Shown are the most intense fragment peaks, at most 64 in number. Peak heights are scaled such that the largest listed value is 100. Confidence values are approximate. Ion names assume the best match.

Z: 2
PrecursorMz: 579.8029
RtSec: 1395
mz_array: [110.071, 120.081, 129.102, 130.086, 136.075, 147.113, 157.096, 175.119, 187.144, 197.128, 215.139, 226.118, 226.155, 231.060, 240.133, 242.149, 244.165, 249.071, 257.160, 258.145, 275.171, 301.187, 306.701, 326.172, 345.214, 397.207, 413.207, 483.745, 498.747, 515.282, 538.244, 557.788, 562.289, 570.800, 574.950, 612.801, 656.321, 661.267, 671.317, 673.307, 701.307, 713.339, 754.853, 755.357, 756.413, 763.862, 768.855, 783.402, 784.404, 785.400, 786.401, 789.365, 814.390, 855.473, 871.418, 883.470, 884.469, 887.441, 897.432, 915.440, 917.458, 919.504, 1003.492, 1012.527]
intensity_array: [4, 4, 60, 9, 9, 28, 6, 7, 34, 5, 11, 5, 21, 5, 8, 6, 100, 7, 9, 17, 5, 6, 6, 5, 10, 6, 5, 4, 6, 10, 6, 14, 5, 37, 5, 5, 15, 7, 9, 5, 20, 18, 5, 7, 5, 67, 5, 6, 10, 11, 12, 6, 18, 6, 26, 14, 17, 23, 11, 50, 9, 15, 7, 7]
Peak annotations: y1 +K = 147.113 | y2 +P = 244.165 | y3 +T = 345.214 | b4 = 538.244 | b5 +Y = 701.307 | b6 +L = 814.390 | b7 +T = 915.440 | y1-H2O = 129.102 | y1-NH3 = 130.086 | y2-H2O = 226.155 | b7-H2O = 897.432 | a5 = 673.307 | a6 = 786.401 | a7 = 887.441 | precursor-H2O(2+) = 570.800 | immonium Y = 136.075
Rank 1: RYSMYLTPK, near certain, 99%
Chemical formula: C53H83N13O14S
Calculated monoisotopic mass: 1157.5903 Da
Protein match: Tripartite motif-containing protein 29 (TRIM29, Q14134)
Neutral mass: 1157.591 Da
Stretches of unproven order: R1-M4

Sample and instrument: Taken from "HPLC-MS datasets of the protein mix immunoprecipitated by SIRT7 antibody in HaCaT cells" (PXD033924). The sample was prepared from Homo sapiens. The digest was prepared with trypsin. Measured on Orbitrap Fusion (HCD).